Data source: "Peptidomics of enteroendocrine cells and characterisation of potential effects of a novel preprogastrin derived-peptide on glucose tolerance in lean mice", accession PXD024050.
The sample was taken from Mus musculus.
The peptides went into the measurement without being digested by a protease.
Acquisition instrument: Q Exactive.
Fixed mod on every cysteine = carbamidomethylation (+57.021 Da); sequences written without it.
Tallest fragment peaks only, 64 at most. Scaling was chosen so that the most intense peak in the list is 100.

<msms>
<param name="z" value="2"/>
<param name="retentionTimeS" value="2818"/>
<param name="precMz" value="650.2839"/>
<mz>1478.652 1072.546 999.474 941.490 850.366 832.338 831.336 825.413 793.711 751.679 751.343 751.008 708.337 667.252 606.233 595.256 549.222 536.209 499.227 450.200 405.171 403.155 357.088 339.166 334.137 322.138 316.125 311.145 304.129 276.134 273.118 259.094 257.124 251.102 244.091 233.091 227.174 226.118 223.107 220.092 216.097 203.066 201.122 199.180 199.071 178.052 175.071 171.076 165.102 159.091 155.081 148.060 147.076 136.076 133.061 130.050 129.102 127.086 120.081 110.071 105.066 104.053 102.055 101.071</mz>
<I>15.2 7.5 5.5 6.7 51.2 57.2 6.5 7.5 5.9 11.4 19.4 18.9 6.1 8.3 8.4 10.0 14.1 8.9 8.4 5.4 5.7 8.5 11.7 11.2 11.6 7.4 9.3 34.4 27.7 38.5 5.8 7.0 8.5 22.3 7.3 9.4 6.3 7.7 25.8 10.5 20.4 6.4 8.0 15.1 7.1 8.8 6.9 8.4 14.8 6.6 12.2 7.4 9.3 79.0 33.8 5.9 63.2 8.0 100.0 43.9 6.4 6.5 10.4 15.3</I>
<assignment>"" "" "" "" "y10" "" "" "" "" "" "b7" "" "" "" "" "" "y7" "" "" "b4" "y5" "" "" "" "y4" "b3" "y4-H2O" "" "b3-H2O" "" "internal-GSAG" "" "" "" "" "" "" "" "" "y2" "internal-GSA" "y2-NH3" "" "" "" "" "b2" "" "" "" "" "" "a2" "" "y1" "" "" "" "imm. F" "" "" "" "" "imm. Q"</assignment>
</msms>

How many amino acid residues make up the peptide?
It has 14 residues.

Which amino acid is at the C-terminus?
N = asparagine.

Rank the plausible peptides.
#1 SSFQPGFGSAGGSN | 99%

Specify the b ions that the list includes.
b2, b3, b4 and b7.